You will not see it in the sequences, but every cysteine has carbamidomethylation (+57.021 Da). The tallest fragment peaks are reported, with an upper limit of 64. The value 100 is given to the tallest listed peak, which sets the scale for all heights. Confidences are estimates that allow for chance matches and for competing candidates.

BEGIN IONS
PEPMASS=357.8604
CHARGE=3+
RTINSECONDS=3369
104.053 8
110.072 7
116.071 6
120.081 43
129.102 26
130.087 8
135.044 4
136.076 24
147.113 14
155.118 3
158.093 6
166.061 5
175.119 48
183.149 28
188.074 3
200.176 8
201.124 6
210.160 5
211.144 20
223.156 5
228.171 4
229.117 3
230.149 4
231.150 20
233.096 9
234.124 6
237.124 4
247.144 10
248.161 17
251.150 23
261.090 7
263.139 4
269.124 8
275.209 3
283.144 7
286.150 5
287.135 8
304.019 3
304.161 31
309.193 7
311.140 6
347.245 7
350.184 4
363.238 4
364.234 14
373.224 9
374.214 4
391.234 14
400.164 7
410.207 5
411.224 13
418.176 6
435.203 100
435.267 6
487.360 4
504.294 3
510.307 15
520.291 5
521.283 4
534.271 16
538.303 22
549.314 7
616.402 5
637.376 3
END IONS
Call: KVYFVMER - confident
PTMs: none | Theoretical neutral mass: 1070.5583 Da | Precursor error: +1.0 ppm | Bond coverage: 6 of 7 | Order not shown by the fragments: K1-V2
Marked peaks: 435.20 -> y3, 175.12 -> y1, 120.08 -> imm F, 304.16 -> y2, 136.08 -> imm Y, 538.30 -> b4, 211.14 -> b2-NH3, 534.27 -> y4, 510.31 -> a4, 391.23 -> b3, 247.14 -> int. FV, 373.22 -> b3-H2O, 233.10 -> int. ME-CO, 104.05 -> imm M, 287.14 -> y2-NH3, 200.18 -> a2, 261.09 -> int. ME, 283.14 -> int. YF-CO, 158.09 -> y1-NH3, 311.14 -> int. YF, 418.18 -> y3-NH3, 410.21 -> int. VYF, 210.16 -> b2-H2O, 286.15 -> y2-H2O, 520.29 -> b4-H2O, 263.14 -> int. VY, 228.17 -> b2, 363.24 -> a3, 637.38 -> b5

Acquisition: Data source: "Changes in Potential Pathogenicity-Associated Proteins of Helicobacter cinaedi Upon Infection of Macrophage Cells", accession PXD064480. Sample species: Helicobacter cinaedi CCUG 18818 = ATCC BAA-847. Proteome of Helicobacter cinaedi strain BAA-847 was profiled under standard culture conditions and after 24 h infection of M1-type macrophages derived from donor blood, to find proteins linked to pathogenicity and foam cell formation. The peptides come from proteins digested with trypsin. The data come from Q Exactive HF.